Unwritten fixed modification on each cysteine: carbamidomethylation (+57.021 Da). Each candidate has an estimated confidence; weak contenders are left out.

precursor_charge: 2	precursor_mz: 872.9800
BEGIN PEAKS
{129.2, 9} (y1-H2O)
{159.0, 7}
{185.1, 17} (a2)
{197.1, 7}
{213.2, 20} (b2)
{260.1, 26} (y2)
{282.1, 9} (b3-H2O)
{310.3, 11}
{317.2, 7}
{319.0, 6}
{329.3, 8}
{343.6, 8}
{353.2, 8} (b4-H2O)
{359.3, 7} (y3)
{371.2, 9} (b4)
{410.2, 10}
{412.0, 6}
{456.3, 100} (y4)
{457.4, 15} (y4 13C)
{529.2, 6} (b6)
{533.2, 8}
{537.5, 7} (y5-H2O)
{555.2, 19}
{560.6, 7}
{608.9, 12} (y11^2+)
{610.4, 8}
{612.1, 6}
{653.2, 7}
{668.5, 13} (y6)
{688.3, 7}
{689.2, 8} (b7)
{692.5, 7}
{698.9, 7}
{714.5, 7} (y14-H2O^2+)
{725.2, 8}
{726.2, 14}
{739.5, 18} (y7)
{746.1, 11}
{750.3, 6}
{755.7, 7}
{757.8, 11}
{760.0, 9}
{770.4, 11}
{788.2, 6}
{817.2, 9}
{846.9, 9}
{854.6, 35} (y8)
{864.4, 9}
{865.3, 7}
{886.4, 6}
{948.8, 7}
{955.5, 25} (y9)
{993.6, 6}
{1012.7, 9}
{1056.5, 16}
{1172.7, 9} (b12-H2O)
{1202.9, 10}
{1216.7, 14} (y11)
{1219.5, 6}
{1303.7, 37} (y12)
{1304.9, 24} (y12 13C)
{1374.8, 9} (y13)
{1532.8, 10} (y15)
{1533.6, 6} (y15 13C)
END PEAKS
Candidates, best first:
#1 IVSAASCTTN[Deamidated]AIVPVLK | very high
Bond coverage: 12 of 16 | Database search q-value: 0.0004 | Observed mass: 1743.945 Da

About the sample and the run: Proteins were cut into peptides with trypsin. Note that the data were acquired on Orbitrap Fusion with HCD fragmentation. Expect fragment mass errors of up to 0.5 m/z.